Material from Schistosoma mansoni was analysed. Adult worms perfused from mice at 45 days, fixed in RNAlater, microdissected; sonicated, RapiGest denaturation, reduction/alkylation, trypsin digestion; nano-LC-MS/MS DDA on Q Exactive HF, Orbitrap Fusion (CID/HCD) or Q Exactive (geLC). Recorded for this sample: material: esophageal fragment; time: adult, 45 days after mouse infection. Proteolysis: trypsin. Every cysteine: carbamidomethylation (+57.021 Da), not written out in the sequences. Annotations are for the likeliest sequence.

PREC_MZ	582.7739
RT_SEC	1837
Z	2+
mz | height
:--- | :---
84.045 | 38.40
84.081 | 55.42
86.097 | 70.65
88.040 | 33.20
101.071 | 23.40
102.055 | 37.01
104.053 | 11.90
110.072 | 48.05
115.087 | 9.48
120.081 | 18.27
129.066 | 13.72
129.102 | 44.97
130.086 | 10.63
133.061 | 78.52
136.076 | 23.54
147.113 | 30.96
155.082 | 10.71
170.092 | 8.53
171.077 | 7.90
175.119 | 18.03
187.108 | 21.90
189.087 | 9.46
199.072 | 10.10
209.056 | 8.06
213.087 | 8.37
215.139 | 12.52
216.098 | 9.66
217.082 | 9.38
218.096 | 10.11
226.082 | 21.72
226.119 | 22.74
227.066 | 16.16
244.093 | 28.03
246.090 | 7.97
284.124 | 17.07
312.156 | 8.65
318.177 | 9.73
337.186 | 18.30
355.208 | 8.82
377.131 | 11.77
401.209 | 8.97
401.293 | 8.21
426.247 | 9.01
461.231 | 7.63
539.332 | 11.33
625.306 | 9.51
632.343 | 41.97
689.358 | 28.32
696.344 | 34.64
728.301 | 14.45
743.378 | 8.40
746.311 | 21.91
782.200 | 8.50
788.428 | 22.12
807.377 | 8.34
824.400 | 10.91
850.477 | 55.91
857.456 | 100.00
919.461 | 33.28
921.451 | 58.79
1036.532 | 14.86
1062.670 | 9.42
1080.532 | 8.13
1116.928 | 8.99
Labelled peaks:
- 857.456: y8-CH4SO
- 86.097: imm. L/I
- 921.451: y8
- 84.081: imm. K-NH3
- 129.102: y1-H2O
- 632.343: y6-CH4SO
- 84.045: imm. Q-NH3
- 696.344: y6
- 88.040: a1
- 147.113: y1
- 244.093: b2
- 101.071: imm. Q
- 226.082: b2-H2O
- 227.066: b2-NH3
- 104.053: imm. M
- 824.400: y7
- 130.086: y1-NH3
- 216.098: a2
- 625.306: y5
- 807.377: y7-NH3
- 461.231: y8++
Assignment: DQPQAM[Oxidation]SMLK
Estimated probability: 50%
Could also be: DQPQAMSM[Oxidation]LK (confidence 45%)
Localization is not certain.
Protein: DIF_9 (Q1WMM8); Taxon: Schistosoma mansoni; Neutral mass: 1163.533 Da
Probably co-isolated: VSEPDVLAHAK/2 at m/z 583.32, with b2 187.108, y3 355.208, y4 426.247, y5 539.332, y8 850.477